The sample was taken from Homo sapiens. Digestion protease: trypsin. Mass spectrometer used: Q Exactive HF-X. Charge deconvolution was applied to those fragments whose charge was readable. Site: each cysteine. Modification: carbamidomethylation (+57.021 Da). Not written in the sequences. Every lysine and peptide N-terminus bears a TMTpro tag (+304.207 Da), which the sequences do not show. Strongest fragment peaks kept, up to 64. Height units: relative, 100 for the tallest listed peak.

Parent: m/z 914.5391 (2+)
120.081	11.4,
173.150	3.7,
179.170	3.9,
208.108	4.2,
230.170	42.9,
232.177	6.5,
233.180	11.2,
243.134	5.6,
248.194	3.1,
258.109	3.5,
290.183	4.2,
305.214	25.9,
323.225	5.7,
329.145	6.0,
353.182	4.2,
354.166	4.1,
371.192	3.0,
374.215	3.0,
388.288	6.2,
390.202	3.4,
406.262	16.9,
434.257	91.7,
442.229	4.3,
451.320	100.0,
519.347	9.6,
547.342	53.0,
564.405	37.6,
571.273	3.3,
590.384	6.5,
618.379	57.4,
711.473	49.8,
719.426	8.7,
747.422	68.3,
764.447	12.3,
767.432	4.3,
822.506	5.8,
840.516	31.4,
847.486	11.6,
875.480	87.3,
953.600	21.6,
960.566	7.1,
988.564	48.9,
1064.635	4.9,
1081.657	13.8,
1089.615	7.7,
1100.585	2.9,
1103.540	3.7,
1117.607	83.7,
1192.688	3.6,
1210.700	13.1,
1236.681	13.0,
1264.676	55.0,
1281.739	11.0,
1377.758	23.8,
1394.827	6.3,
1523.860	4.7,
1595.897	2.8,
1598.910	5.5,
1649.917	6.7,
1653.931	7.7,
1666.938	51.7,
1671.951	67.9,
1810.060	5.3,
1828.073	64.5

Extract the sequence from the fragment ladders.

Since the precursor at m/z 914.5391 has charge 2+, its neutral mass is 1827.064 Da.

y ladder (C-terminus first), start = water + proton (19.018):
y1 451.320: +432.302 = K(+304.21)
y2 564.405: +113.085 = L/I
y3 711.473: +147.068 = F
y4 840.516: +129.043 = E
y5 953.600: +113.084 = L/I
y6 1081.657: +128.057 = Q
y7 1210.700: +129.043 = E
y8 1281.739: +71.039 = A
y9 1394.827: +113.088 = L/I
The last y ion falls 433.24 short of MH+, which corresponds to E with the terminal +304.21

b series read N-terminus first; origin at a proton (1.007):
b1 434.257: +433.250 = E with the terminal +304.21
b2 547.342: +113.085 = L/I
b3 618.379: +71.037 = A
b4 747.422: +129.043 = E
b5 875.480: +128.058 = Q
b6 988.564: +113.084 = L/I
b7 1117.607: +129.043 = E
b8 1264.676: +147.069 = F
b9 1377.758: +113.082 = L/I
From: last b ion; to: whole peptide (MH+ - H2O); difference: 432.30 = K(+304.21)

The matching sequence is ELAEQLEFIK, which has a calculated mass of 1827.064 Da. These steps cannot tell L from I.

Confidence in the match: confident, 99%
Assigned peaks: 451.320: y(1), 564.405: y(2), 711.473: y(3), 840.516: y(4), 953.600: y(5), 1081.657: y(6), 1210.700: y(7), 1281.739: y(8), 1394.827: y(9), 434.257: b(1), 547.342: b(2), 618.379: b(3), 747.422: b(4), 875.480: b(5), 988.564: b(6), 1117.607: b(7), 1264.676: b(8), 1377.758: b(9), 822.506: y(4)-H2O, 1064.635: y(6)-NH3, 1192.688: y(7)-H2O, 1100.585: b(7)-NH3, 406.262: a(1), 519.347: a(2), 590.384: a(3), 719.426: a(4), 847.486: a(5), 960.566: a(6), 1089.615: a(7), 1236.681: a(8), 1828.073: prec, 243.134: int(LE), 258.109: int(EQ), 329.145: int(AEQ), 353.182: int(EQL-H2O), 371.192: int(EQL), 390.202: int(LEF), 442.229: int(LAEQ), 120.081: imm. F, 305.214: intact tag